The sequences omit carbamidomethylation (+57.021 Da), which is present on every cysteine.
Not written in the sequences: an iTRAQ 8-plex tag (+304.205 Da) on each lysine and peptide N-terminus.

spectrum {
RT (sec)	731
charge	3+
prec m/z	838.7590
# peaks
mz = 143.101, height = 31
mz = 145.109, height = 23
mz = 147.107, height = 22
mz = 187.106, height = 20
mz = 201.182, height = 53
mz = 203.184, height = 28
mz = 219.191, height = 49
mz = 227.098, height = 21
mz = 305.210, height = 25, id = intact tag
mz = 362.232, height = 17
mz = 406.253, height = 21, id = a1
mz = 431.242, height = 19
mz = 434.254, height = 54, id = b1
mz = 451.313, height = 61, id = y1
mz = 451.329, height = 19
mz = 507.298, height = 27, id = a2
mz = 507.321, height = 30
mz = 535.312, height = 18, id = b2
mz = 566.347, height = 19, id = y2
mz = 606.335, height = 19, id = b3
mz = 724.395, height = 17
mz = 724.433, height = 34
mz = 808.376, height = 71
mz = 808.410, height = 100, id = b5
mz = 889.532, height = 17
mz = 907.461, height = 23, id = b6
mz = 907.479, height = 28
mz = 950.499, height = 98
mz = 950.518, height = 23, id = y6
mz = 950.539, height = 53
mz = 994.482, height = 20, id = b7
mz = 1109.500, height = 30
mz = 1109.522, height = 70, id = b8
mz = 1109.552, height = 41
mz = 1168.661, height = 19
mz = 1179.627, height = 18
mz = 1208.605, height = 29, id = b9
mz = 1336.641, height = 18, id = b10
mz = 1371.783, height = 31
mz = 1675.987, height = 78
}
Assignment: ETASDVSDVQVEPESADK
P(correct): 99%
Modified residues: only the fixed ones
Elemental formula: C91[13C]14H172N26[15N]2O42
Precursor mass error: -1.7 ppm
Cleavages seen: 12 of 17
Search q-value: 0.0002
From protein: Elongation factor Ts, mitochondrial (EFTS, A0A444YZQ9)
Protein's organism: Arachis hypogaea

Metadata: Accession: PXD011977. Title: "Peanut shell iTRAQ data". The sample derives from Arachis hypogaea. Recorded for this sample: run type: fraction series; material: shell; extract: high-pH reversed-phase peptide fraction; itraq channels: mixed treatment conditions. Digestion protease: trypsin. Spectrometer: TripleTOF 5600.